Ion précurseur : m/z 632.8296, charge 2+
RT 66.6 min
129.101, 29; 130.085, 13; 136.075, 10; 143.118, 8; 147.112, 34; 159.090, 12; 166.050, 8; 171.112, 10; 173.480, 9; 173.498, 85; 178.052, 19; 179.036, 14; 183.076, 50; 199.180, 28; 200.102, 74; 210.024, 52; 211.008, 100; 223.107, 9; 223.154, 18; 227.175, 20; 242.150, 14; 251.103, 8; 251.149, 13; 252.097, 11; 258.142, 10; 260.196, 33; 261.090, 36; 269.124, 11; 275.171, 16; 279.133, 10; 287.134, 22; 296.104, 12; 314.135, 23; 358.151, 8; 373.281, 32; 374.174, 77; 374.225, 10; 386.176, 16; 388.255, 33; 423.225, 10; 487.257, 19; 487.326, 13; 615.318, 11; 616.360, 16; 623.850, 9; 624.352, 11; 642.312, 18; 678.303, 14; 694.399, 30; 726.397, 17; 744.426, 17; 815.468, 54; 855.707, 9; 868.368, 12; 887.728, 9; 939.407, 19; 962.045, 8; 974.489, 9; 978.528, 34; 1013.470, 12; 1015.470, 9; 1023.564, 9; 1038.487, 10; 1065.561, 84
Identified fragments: 147.112 y1, 275.171 y2, 388.255 y3, 487.326 y4, 616.360 y5, 744.426 y6, 815.468 y7, 978.528 y8, 1065.561 y9, 200.102 b2, 287.134 b3, 129.101 y1-H2O, 130.085 y1-NH3, 258.142 y2-NH3, 183.076 b2-NH3, 269.124 b3-H2O, 136.075 Imm-Y
Possible peptides:
- AQSYAQEVLQK (confidence 99%)
Mods: none
Formula: C55H89N15O19
Error: -1.0 ppm
Cleavages seen: 9 of 10
Source protein: Lactosylceramide alpha-2,3-sialyltransferase (St3gal5, O88829)
Position in protein: 107-117
Protein's organism: Mus musculus
Precursor neutral mass: 1263.645 Da

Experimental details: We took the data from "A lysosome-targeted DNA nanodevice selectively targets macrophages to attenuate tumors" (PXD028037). Organism: Mus musculus. Protein digestion was performed with trypsin. The peptide ions were fragmented by HCD; the mass spectrometer was Orbitrap Fusion Lumos.